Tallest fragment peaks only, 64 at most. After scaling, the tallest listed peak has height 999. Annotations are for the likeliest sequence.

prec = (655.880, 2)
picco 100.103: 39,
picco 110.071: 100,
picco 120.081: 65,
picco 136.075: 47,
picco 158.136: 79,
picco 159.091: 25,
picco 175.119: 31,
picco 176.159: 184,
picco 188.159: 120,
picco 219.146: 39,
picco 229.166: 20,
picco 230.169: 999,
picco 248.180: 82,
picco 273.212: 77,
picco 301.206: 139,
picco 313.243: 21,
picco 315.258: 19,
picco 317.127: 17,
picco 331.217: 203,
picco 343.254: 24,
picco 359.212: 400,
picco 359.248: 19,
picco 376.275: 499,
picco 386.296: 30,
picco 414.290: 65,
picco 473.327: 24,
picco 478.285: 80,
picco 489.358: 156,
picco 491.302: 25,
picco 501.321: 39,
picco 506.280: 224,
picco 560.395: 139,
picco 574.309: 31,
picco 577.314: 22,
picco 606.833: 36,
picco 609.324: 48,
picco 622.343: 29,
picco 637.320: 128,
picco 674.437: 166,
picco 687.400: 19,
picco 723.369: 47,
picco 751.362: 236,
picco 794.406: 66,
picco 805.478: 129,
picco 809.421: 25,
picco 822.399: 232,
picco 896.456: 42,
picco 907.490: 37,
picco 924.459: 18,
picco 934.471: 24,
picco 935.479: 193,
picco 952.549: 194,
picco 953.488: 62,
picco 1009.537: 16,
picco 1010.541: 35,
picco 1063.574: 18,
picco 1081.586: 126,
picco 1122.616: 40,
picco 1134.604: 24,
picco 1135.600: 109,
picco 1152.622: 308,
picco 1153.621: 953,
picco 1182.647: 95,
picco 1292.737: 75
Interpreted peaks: 376.275 (y(1) +K(+229.16)) | 489.358 (y(2) +L) | 560.395 (y(3) +A) | 674.437 (y(4) +N) | 805.478 (y(5) +M) | 952.549 (y(6) +F) | 359.212 (b(1) +(+229.16)-E) | 506.280 (b(2) +F) | 637.320 (b(3) +M) | 751.362 (b(4) +N) | 822.399 (b(5) +A) | 935.479 (b(6) +L) | 359.248 (y(1)-NH3) | 331.217 (a(1)) | 478.285 (a(2)) | 609.324 (a(3)) | 723.369 (a(4)) | 794.406 (a(5)) | 907.490 (a(6)) | 317.127 (MNA internal) | 120.081 (imm F) | 230.169 (intact tag)
Peptide candidates:
1. (+229.16)-EFMNALK(+229.16) (99%)
Molecular formula: C54[13C]8H101N11[15N]2O15S
Monoisotopic mass: 1309.7470 Da
Protein match: Microtubule-actin cross-linking factor 1 (NEMVEDRAFT_v1g189121, A7SF35)
Residues: 1264-1270
Taxon: Nematostella vectensis
Measured neutral mass: 1309.745 Da
Residues whose order the peaks leave open: none

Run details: The sample comes from Nematostella vectensis. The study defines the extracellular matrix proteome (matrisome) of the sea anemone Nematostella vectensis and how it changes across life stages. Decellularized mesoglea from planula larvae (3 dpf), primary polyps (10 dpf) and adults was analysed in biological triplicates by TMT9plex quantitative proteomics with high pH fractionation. The digest was prepared with trypsin. For these measurements the instrument was Q Exactive.